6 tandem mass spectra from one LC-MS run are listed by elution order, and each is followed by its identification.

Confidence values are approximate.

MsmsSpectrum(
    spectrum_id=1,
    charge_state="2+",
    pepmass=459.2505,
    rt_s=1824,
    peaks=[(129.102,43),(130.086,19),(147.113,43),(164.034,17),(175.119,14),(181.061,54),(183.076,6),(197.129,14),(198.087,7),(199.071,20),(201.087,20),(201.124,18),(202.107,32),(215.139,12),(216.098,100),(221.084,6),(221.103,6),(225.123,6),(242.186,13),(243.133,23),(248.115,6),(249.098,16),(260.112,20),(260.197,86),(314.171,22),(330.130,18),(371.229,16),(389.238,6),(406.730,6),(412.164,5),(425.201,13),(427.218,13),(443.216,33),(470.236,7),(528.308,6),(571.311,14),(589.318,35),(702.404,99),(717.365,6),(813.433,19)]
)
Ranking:
  SQLEAEIK | confident
Fragment matches: y1-18 at 129.102; y1-17 at 130.086; y1 at 147.113; int. EA-18 at 183.076; b2-18 at 198.087; b2-17 at 199.071; int. EA at 201.087; int. LE-28 at 215.139; b2 at 216.098; int. LE-18 at 225.123; y2-18 at 242.186; int. LE at 243.133; y2 at 260.197; int. LEA at 314.171; int. EAE at 330.130; y3-18 at 371.229; y3 at 389.238; y7-18(2+) at 406.730; int. LEAE at 443.216; y5-18 at 571.311; y5 at 589.318; y6 at 702.404; y7-17 at 813.433

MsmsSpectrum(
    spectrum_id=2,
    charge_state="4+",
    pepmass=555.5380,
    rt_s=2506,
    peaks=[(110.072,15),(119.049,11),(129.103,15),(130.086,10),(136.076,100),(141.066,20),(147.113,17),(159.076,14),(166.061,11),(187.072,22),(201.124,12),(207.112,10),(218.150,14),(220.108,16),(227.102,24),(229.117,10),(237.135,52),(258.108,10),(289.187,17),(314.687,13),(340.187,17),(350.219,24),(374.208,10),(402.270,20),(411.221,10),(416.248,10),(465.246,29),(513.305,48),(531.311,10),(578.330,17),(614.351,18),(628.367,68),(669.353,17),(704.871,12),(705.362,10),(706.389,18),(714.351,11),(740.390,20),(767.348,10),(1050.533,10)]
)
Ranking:
  VHLDIQVGEHANNYPEIAAK isolated at M+1 | fairly confident
Fragment matches: Imm-H at 110.072; y1-18 at 129.103; y1-17 at 130.086; Imm-Y at 136.076; y1 at 147.113; int. GE-28 at 159.076; int. GE at 187.072; y2-17 at 201.124; y2 at 218.150; int. PE at 227.102; int. LD at 229.117; b2 at 237.135; y3 at 289.187; y6(2+) at 314.687; int. PEI at 340.187; b3 at 350.219; y4 at 402.270; int. PEIA at 411.221; b4 at 465.246; y5-18 at 513.305; y5 at 531.311; b5 at 578.330; y6 at 628.367; b6 at 706.389; b13(2+) at 714.351

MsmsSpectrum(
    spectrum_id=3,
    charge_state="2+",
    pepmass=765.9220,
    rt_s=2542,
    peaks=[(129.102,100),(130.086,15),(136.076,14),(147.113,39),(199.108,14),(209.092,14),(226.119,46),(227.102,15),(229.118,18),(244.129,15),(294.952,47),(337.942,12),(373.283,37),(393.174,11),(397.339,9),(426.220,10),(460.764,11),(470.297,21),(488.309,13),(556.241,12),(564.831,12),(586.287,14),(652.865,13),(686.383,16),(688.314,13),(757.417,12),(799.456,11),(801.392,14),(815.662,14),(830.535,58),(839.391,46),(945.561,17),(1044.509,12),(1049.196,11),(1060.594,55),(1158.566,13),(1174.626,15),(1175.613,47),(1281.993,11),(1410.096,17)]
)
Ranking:
  LNKDN[Deamidated]DTLKDLLK | fairly confident
  LN[Deamidated]KDNDTLKDLLK | doubtful
Same sequence; the site is what is uncertain.
Fragment matches for the leading candidate: y1-18 at 129.102; y1-17 at 130.086; y1 at 147.113; y3 at 373.283; b7-17(2+) at 393.174; y4-18 at 470.297; y4 at 488.309; b5 at 586.287; parent-17(2+) at 757.417; y7 at 830.535; y8 at 945.561; y9 at 1060.594; b10 at 1158.566; y10 at 1175.613

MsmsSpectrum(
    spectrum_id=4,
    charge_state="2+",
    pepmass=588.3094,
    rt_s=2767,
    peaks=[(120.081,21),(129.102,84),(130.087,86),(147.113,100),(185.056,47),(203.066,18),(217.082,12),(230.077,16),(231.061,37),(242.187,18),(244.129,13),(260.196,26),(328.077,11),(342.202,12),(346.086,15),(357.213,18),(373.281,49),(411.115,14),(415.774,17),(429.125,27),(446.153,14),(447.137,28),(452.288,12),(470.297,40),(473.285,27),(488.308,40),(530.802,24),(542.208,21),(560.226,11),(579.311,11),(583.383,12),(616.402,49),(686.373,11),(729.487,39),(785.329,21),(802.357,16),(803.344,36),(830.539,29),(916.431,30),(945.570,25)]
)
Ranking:
  DN[Deamidated]DTLKDLLK | confident
Fragment matches: y1-18 at 129.102; y1-17 at 130.087; y1 at 147.113; a2 at 203.066; int. DT at 217.082; b2 at 231.061; y2-18 at 242.187; int. KD at 244.129; y2 at 260.196; b3-18 at 328.077; int. DLL at 342.202; b3 at 346.086; int. LKD at 357.213; y3 at 373.281; y7(2+) at 415.774; b4-18 at 429.125; b4 at 447.137; y4-18 at 470.297; y8(2+) at 473.285; y4 at 488.308; y9(2+) at 530.802; b5-18 at 542.208; b5 at 560.226; parent-18(2+) at 579.311; y5 at 616.402; y6 at 729.487; b7-18 at 785.329; b7 at 803.344; y7 at 830.539; b8 at 916.431; y8 at 945.570

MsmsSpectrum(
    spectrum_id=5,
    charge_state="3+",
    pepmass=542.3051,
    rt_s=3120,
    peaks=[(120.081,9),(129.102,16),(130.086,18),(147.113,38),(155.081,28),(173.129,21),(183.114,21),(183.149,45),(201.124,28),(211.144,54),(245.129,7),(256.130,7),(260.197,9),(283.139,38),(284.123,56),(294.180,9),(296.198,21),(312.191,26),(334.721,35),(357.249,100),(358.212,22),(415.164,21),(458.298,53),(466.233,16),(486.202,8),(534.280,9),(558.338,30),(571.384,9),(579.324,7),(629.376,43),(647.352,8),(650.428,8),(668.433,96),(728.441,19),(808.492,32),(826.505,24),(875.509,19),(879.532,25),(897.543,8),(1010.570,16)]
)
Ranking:
  ISLPGQ[Deamidated]MAGTPITPLK | fairly confident
  ISLPGQMAGTPITPLK isolated at M+1 | doubtful
Deamidation and a 13C precursor both add about 1 Da.
Fragment matches for the leading candidate: y1-18 at 129.102; y1-17 at 130.086; y1 at 147.113; int. PG at 155.081; a2 at 173.129; b2-18 at 183.114; int. LP-28 at 183.149; b2 at 201.124; int. LP at 211.144; int. GTP at 256.130; y2 at 260.197; int. PGQ[Deamidated] at 284.123; int. TPI-18 at 294.180; b3-18 at 296.198; int. TPI at 312.191; y6(2+) at 334.721; y3 at 357.249; int. PGQ[Deamidated]M at 415.164; y4 at 458.298; int. PGQ[Deamidated]MA at 486.202; y5 at 571.384; y13-18(2+) at 647.352; y6-18 at 650.428; y6 at 668.433; y8-18 at 808.492; y8 at 826.505; y9-18 at 879.532; y9 at 897.543; y10-18 at 1010.570

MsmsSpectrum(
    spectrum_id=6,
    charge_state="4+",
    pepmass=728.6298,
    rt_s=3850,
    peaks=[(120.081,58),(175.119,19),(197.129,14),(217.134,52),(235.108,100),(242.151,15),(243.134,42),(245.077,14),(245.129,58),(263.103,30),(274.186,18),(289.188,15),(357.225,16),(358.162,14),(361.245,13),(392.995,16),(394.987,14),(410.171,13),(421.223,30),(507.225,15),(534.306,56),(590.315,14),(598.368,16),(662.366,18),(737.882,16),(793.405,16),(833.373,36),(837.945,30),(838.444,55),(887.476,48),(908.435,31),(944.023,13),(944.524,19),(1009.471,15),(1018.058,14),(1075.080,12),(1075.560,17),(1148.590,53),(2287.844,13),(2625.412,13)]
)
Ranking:
  AGLEPFFDFIVSINGSRLNKDNDTLK isolated at M+1 | fairly confident
Fragment matches: Imm-F at 120.081; b3 at 242.151; int. SRL at 357.225; y3 at 361.245; int. FFD at 410.171; int. PFFD at 507.225; y5 at 590.315; y13(2+) at 737.882; y15(2+) at 837.945; y15(2+) isotope at 838.444; y16(2+) at 887.476; y17(2+) at 944.023; y17(2+) isotope at 944.524; y19(2+) at 1075.080; y20(2+) at 1148.590

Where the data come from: Species: Homo sapiens. Proteins were digested with trypsin. Fragmentation: HCD.